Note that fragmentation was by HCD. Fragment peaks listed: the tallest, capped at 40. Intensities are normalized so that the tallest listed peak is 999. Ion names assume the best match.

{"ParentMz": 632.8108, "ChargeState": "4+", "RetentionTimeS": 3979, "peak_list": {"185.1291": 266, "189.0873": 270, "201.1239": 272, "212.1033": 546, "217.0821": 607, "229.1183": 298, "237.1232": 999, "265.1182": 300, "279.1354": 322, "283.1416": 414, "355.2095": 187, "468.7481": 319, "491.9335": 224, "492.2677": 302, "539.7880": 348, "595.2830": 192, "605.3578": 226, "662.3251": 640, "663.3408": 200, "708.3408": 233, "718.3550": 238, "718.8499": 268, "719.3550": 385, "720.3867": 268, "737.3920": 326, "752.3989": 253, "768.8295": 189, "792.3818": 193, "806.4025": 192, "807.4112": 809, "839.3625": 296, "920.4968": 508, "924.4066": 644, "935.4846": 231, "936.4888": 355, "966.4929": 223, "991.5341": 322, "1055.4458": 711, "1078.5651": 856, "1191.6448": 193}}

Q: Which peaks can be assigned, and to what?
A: y10 (1078.5651), y7 (807.4112), b10 (1055.4458), b9 (924.4066), b2 (217.0821), int(PN) (212.1033), y8 (920.4968), int(PNA) (283.1416), y10²⁺ (539.7880), y14²⁺ (737.3920), y9 (991.5341), y4 (492.2677), int(DL) (229.1183), int(LS) (201.1239), a2 (189.0873), int(AL) (185.1291), y5 (605.3578), y14³⁺ (491.9335), y11 (1191.6448), b6 (595.2830), y3 (355.2095)

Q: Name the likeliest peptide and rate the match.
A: TN(+0.98)AVAHVDDMPNALSALSDLHAHK [very strong]

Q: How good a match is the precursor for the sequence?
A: The theoretical value, m/z 632.8104, yields a relative error of +0.6 ppm.